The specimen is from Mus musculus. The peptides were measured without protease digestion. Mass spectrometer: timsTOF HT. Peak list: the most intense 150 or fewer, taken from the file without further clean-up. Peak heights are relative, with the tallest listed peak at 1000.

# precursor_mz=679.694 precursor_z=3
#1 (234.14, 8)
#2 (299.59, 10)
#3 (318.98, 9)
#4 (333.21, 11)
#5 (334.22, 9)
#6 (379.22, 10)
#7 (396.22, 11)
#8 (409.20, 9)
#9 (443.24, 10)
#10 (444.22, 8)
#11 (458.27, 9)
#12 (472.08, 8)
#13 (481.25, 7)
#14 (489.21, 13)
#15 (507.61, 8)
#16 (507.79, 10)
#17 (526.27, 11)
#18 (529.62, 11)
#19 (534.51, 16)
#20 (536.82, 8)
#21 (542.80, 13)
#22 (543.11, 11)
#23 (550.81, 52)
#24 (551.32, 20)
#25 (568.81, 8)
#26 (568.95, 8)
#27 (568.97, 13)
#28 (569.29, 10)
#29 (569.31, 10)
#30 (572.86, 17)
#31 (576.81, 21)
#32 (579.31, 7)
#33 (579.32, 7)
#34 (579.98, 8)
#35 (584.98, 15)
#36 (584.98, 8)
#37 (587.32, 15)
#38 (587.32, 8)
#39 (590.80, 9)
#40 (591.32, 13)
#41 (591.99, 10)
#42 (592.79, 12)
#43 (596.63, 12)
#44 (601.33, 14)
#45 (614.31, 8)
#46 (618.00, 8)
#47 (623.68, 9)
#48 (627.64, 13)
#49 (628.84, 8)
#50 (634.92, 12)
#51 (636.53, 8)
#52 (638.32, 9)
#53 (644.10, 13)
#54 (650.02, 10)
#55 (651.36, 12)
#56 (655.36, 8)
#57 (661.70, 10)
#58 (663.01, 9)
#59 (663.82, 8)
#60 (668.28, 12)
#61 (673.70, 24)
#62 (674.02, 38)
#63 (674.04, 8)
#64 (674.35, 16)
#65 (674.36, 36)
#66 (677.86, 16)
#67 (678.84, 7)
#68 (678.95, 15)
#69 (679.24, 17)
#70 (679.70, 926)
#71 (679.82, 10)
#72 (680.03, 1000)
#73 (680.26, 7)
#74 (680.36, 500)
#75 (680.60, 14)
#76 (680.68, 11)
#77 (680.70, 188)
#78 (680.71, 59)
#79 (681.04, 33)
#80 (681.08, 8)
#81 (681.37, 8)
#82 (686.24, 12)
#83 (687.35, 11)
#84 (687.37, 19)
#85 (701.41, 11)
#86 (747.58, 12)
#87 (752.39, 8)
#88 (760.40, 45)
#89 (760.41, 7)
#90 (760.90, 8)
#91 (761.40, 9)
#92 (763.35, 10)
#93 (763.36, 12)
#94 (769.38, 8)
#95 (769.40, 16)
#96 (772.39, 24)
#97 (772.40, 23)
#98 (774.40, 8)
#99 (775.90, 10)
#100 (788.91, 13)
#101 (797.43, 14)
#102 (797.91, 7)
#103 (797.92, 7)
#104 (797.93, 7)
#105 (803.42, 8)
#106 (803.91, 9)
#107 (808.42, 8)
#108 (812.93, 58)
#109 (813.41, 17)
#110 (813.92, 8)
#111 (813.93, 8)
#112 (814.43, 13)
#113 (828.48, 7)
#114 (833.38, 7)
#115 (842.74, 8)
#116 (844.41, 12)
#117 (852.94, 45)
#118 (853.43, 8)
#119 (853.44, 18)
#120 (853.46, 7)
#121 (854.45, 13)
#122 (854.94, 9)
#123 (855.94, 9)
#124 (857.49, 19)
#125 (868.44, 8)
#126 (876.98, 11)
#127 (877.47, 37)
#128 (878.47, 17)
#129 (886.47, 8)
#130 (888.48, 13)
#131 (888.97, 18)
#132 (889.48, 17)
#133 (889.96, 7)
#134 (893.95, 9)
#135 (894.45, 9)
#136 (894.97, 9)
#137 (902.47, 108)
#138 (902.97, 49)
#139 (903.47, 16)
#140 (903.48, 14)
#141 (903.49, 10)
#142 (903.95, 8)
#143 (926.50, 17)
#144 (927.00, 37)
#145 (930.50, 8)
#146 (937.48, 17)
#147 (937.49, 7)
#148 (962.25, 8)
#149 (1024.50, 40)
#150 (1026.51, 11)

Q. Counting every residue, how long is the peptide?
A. Its length is 21 residues.

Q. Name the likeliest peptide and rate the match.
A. GQVKSSGQLKSGGSAFGQVKS - confident, 99%

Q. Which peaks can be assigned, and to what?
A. 234.14: y2; 333.21: y3; 396.22: b4-NH3; 443.24: b9^2; 550.81: b11^2; 551.32: b11^2 13C; 569.31: b6-H2O; 576.81: y12^2; 579.32: b12^2; 584.98: y18^3; 587.32: b6; 618.00: y19^3; 673.70: p-H2O^3; 674.02: p-NH3^3; 674.04: p-H2O^3 13C; 674.36: p-NH3^3 13C; 677.86: b15-H2O^2; 679.70: p^3; 680.03: p^3 13C; 680.36: p^3 13C2; 680.70: p^3 13C3; 760.40: b16^2; 760.90: b16^2 13C; 761.40: b16^2 13C2; 769.40: y16^2; 772.40: b8; 788.91: b17^2; 803.91: y17-H2O^2; 812.93: y17^2; 844.41: b18-NH3^2; 852.94: b18^2; 853.44: b18^2 13C; 868.44: b9-NH3; 876.98: y18^2; 893.95: b19-NH3^2; 894.45: b19-NH3^2 13C; 902.47: b19^2; 902.97: b19^2 13C; 903.48: b19^2 13C2; 926.50: y19^2; 927.00: y19^2 13C; 937.48: y10; 1024.50: y11